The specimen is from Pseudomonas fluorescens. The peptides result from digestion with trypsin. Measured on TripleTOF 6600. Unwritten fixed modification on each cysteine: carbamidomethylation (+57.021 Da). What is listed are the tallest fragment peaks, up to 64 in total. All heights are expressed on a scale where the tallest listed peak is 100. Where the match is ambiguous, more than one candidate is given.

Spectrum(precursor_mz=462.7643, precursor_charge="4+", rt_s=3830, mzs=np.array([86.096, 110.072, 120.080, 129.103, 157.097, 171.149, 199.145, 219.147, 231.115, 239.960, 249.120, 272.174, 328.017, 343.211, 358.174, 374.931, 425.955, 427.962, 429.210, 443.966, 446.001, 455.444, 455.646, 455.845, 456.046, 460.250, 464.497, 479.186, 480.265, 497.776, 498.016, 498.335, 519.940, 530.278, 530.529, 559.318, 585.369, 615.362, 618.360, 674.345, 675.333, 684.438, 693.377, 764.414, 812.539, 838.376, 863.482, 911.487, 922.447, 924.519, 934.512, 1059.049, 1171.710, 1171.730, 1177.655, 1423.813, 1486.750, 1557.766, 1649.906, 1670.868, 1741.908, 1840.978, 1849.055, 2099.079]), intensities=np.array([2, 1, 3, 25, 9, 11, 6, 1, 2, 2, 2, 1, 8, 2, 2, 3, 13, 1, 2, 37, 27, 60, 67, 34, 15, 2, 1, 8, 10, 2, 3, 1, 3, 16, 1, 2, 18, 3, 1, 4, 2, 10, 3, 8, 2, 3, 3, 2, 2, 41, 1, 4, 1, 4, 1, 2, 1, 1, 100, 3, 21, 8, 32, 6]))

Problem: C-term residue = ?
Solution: Arginine (R)

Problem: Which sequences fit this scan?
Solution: VVPEHDPVYKVSIIPR (confidence 99%)

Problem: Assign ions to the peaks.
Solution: imm. L/I 86.096; imm. H 110.072; a2 171.149; b2 199.145; y2 272.174; y4 498.335; y5 585.369; y6 684.438; y7 812.539; prec(2+) 924.519; y10 1171.710; y12 1423.813; y14 1649.906

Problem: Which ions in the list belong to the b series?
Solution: b2.

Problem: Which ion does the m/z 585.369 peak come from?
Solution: The signal at m/z 585.369 is annotated y5: the last 5 residues (SIIPR), charge 1+.

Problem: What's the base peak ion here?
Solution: Ion y14 is the peak at m/z 1649.906: the last 14 residues (PEHDPVYKVSIIPR), charge 1+.